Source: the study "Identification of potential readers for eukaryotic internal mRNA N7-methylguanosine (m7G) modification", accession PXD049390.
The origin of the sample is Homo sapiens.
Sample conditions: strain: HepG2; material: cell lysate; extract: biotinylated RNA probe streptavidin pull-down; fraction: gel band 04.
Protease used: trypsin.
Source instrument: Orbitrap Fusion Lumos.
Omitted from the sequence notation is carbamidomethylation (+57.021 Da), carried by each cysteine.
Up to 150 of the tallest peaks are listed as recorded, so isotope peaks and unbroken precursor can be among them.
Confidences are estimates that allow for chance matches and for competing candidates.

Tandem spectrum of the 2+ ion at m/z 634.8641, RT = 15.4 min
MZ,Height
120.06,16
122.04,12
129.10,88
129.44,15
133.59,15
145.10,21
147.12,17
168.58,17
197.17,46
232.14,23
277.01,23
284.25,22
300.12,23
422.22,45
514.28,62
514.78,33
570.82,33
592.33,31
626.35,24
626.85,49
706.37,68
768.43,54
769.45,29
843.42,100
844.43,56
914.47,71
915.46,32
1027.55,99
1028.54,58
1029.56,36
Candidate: KILAHNNFVGR
Est. probability: 0.99
Modifications: none
Formula: C57H93N19O14
Precursor error: -1.0 ppm
Bond coverage: 7 of 10
Specificity: one end was not made by the enzyme
Stretches of unproven order: N7-V9, G10-R11
What each peak is: 843.42 = y7 | 1027.55 = y9 | 914.47 = y8 | 706.37 = y6 | 514.28 = y9^2 | 1028.54 = y9 M+1 | 844.43 = y7 M+1 | 422.22 = y7^2 | 514.78 = y9^2 M+1 | 570.82 = y10^2 | 592.33 = y5 | 626.35 = precursor-NH3^2 | 232.14 = y2